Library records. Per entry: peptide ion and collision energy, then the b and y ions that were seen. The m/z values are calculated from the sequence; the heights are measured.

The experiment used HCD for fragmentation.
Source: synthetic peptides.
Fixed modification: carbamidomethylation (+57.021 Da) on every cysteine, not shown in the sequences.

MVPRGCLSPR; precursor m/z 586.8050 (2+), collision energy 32
- (471.75,100.0) "y8++"
- (901.44,56.4) "b8"
- (175.12,52.9) "y1"
- (689.34,46.6) "y6"
- (231.12,37.5) "b2"
- (272.17,22.1) "y2"
- (814.41,14.9) "b7"
- (541.29,13.8) "b5"
- (484.27,12.5) "b4"
- (521.28,10.3) "y9++"
- (942.49,9.3) "y8"
- (359.20,8.9) "y3"
- (701.32,6.0) "b6"
- (632.32,5.1) "y5"
- (998.49,4.1) "b9"

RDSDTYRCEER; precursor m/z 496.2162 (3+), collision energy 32
- (507.23,100.0) "y7++"
- (474.19,48.8) "b4"
- (665.77,42.5) "y10++"
- (656.76,41.4) "b10++"
- (593.23,40.2) "y4"
- (608.26,37.7) "y9++"
- (592.24,37.5) "b9++"
- (304.16,31.9) "y2"
- (175.12,25.0) "y1"

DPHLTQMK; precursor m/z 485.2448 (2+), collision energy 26
- (427.73,100.0) "y7++"
- (379.20,67.5) "y6++"
- (620.34,9.5) "y5"
- (507.26,6.0) "y4"
- (757.40,5.1) "y6"
- (147.11,2.7) "y1"
- (350.15,2.2) "b3"
- (692.34,1.8) "b6"
- (278.15,1.5) "y2"
- (823.38,1.0) "b7"
- (213.09,0.9) "b2"
- (463.23,0.7) "b4"
- (406.21,0.2) "y3"

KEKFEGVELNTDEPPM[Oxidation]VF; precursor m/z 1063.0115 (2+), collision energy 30
- (606.30,100.0) "y5"
- (509.24,20.9) "y4"
- (930.94,15.0) "b16++"
- (818.44,14.9) "b7"
- (980.47,13.3) "b17++"
- (1060.57,9.1) "b9"
- (947.48,9.0) "b8"
- (1519.73,8.4) "b13"
- (662.35,8.0) "b5"
- (808.89,7.6) "b14++"
- (1390.68,7.0) "b12"
- (1174.61,5.6) "b10"
- (857.42,5.4) "b15++"
- (695.85,4.9) "b12++"
- (386.24,3.9) "b3"
- (533.31,3.4) "b4"
- (760.37,2.9) "b13++"
- (735.34,2.8) "y6"
- (412.19,2.3) "y3"
- (265.15,2.3) "y2"
- (719.37,2.2) "b6"
- (258.14,2.0) "b2"
- (1275.66,2.0) "b11"
- (951.41,1.0) "y8"
- (1065.46,0.8) "y9"
- (166.09,0.7) "y1"

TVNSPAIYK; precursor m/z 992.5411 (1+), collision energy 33
- (591.35,100.0) "y5"
- (570.29,42.0) "b6"
- (310.18,37.4) "y2"
- (402.20,32.8) "b4"
- (678.38,29.3) "y6"
- (792.43,28.1) "y7"
- (423.26,24.6) "y3"
- (201.12,22.2) "b2"
- (315.17,20.4) "b3"
- (683.37,17.2) "b7"
- (499.25,6.4) "b5"
- (147.11,6.2) "y1"
- (846.44,6.0) "b8"
- (494.30,5.8) "y4"
- (891.49,2.3) "y8"

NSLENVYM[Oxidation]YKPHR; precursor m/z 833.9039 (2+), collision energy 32
- (409.23,100.0) "y3"
- (1010.49,49.6) "y7"
- (175.12,47.5) "y1"
- (202.08,39.8) "b2"
- (700.39,32.2) "y5"
- (315.17,27.5) "b3"
- (1352.64,23.1) "y10"
- (537.33,22.9) "y4"
- (1223.60,22.7) "y9"
- (612.30,19.7) "y9++"

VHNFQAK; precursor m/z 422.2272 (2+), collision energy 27
- (372.69,100.0) "y6++"
- (607.32,58.7) "y5"
- (237.13,35.1) "b2"
- (147.11,11.1) "y1"
- (218.15,6.3) "y2"
- (744.38,3.6) "y6"

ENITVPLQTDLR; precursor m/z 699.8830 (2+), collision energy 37
- (842.47,100.0) "y7"
- (288.20,40.1) "y2"
- (244.09,31.6) "b2"
- (1042.59,26.4) "y9"
- (941.54,17.1) "y8"
- (175.12,10.5) "y1"
- (1155.67,6.4) "y10"
- (357.18,5.3) "b3"
- (421.74,3.6) "y7++"
- (632.34,3.6) "y5"
- (504.28,2.6) "y4"
- (458.22,2.2) "b4"

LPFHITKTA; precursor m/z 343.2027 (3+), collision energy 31
- (191.10,100.0) "y2"
- (335.70,99.2) "y6++"
- (420.25,55.6) "y4"
- (533.33,41.5) "y5"
- (319.20,40.4) "y3"
- (670.39,38.2) "y6"
- (495.27,29.1) "b4"
- (409.23,25.4) "y7++"
- (457.76,19.3) "y8++"
- (817.46,12.5) "y7"

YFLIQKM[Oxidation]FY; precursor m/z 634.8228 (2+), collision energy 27
- (311.14,100.0) "b2"
- (958.51,75.1) "y7"
- (845.42,54.6) "y6"
- (424.22,50.0) "b3"
- (732.34,47.2) "y5"
- (604.28,28.3) "y4"
- (940.50,20.5) "b7"
- (329.15,16.5) "y2"
- (182.08,15.2) "y1"
- (1087.56,13.0) "b8"
- (470.75,11.5) "b7++"
- (1105.58,10.6) "y8"
- (479.76,9.9) "y7++"
- (793.46,8.6) "b6"
- (537.31,7.6) "b4"
- (476.18,7.3) "y3"
- (665.37,6.1) "b5"
- (544.29,6.1) "b8++"
- (553.29,4.8) "y8++"
- (423.21,4.8) "y6++"
- (397.23,0.8) "b6++"
- (366.67,0.6) "y5++"

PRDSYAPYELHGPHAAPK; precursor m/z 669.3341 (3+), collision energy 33
- (244.17,100.0) "y2"
- (690.32,69.4) "b6"
- (1079.48,59.6) "b9"
- (810.88,49.9) "b14++"
- (677.37,47.9) "y7"
- (846.40,43.8) "b15++"
- (814.43,37.9) "y8"
- (1192.56,32.1) "b10"
- (881.92,31.7) "b16++"
- (147.11,26.4) "y1"
- (394.19,18.0) "b7++"
- (407.72,18.0) "y8++"
- (950.44,17.4) "b8"
- (619.28,14.0) "b5"
- (742.35,13.7) "b13++"
- (620.35,12.9) "y6"
- (693.83,12.8) "b12++"
- (315.20,11.4) "y3"
- (927.52,11.3) "y9"
- (540.24,9.4) "b9++"
- (665.31,8.9) "b11++"
- (1386.64,8.9) "b12"
- (1329.62,7.9) "b11"
- (254.16,7.0) "b2"
- (345.66,6.9) "b6++"
- (1056.56,6.7) "y10"
- (386.24,6.5) "y4"
- (523.30,6.5) "y5"
- (369.19,4.8) "b3"
- (658.84,4.6) "y12++"
- (596.79,4.3) "b10++"
- (819.41,4.2) "y15++"
- (464.26,3.8) "y9++"
- (1219.62,3.7) "y11"

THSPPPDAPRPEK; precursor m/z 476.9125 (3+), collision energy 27
- (552.30,100.0) "y10++"
- (239.11,83.8) "b2"
- (595.81,68.0) "y11++"
- (503.77,66.8) "y9++"
- (349.20,47.2) "y6++"
- (326.15,30.9) "b3"
- (1006.53,29.4) "y9"
- (909.48,22.9) "y8"
- (626.36,21.2) "y5"
- (697.40,11.8) "y6"
- (455.24,9.9) "y8++"
- (812.43,9.8) "y7"
- (732.33,9.7) "b7"
- (313.68,9.4) "y5++"
- (147.11,7.7) "y1"
- (520.25,7.7) "b5"
- (423.20,5.8) "b4"
- (641.81,5.6) "b12++"
- (366.67,3.6) "b7++"
- (260.63,3.3) "b5++"
- (373.21,2.2) "y3"
- (402.19,1.4) "b8++"
- (803.37,1.3) "b8"
- (529.31,1.1) "y4"
- (309.16,0.9) "b6++"
- (664.34,0.5) "y12++"
- (528.76,0.4) "b10++"

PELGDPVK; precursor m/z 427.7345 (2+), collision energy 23
- (343.23,100.0) "y3"
- (512.24,95.5) "b5"
- (628.37,75.1) "y6"
- (227.10,51.6) "b2"
- (757.41,37.5) "y7"
- (147.11,24.1) "y1"
- (515.28,18.2) "y5"
- (340.19,12.9) "b3"
- (708.36,12.5) "b7"
- (609.29,3.7) "b6"
- (397.21,1.7) "b4"
- (246.18,1.7) "y2"
- (458.26,1.7) "y4"

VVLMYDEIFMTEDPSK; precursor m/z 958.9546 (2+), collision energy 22
- (954.42,100.0) "y8"
- (859.89,73.2) "y14++"
- (312.23,65.4) "b3"
- (1474.64,54.7) "y12"
- (199.14,52.0) "b2"
- (807.36,44.3) "y7"
- (963.49,42.2) "b8"
- (1311.58,40.4) "y11"
- (676.31,39.9) "y6"
- (331.20,39.4) "y3"
- (443.27,31.6) "b4"
- (446.22,30.1) "y4"
- (1067.51,26.5) "y9"
- (1110.55,25.6) "b9"
- (850.40,23.7) "b7"
- (606.33,22.3) "b5"
- (1605.68,21.3) "y13"
- (575.27,19.9) "y5"
- (1196.55,18.2) "y10"
- (1718.77,13.7) "y14"
- (803.34,12.9) "y13++"
- (1241.59,12.9) "b10"
- (721.36,10.0) "b6"
- (909.42,8.1) "y15++"
- (737.82,7.6) "y12++"
- (147.11,3.4) "y1"
- (1342.64,3.3) "b11"